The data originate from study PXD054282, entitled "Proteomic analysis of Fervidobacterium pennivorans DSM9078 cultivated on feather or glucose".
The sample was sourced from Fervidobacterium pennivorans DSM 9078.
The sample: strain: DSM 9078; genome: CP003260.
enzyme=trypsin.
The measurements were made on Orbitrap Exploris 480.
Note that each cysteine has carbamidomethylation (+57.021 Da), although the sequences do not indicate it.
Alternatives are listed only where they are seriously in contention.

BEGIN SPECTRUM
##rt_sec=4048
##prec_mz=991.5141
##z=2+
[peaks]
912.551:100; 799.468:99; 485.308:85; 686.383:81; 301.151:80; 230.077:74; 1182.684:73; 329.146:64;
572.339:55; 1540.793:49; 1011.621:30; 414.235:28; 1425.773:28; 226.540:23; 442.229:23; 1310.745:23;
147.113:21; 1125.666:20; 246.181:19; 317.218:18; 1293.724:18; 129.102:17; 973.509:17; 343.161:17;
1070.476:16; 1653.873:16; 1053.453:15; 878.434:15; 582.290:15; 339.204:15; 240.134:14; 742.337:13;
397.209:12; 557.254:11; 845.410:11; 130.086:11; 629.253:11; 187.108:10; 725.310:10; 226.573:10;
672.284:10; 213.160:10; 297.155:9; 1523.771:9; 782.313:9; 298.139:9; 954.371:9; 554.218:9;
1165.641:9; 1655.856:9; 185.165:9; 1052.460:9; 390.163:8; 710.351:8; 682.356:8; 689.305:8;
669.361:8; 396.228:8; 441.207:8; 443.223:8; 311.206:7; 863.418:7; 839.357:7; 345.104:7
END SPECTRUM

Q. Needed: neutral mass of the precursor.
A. Using (m/z − 1.00728) × 2, the mass is 1981.014 Da.

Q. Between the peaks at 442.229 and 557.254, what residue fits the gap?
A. It works out to 115.025, which fits aspartate (D) (residue mass 115.027).

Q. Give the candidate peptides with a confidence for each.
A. GGDVLDDQGNVIINSPAAVK (near certain)

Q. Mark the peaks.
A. 129.102 [y1-H2O], 130.086 [y1-NH3], 147.113 [y1], 185.165 [internal VL-CO], 213.160 [internal VL], 230.077 [b3], 240.134 [internal PAA], 246.181 [y2], 301.151 [a4], 317.218 [y3], 329.146 [b4], 339.204 [internal PAAV], 414.235 [a5], 442.229 [b5], 485.308 [y5], 557.254 [b6], 572.339 [y6], 669.361 [y7-NH3], 672.284 [b7], 686.383 [y7], 799.468 [y8], 839.357 [b9-H2O], 912.551 [y9], 954.371 [b10-NH3], 1011.621 [y10], 1052.460 [b11-H2O], 1053.453 [b11-NH3], 1070.476 [b11], 1125.666 [y11], 1182.684 [y12], 1293.724 [y13-NH3], 1310.745 [y13], 1425.773 [y14], 1523.771 [y15-NH3], 1540.793 [y15], 1653.873 [y16]

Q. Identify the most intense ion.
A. That's y9 at m/z 912.551, in other words the last 9 residues (IINSPAAVK), charge 1+.

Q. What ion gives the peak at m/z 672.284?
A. The peak at m/z 672.284 belongs to b7, i.e. the first 7 residues (GGDVLDD), charge 1+.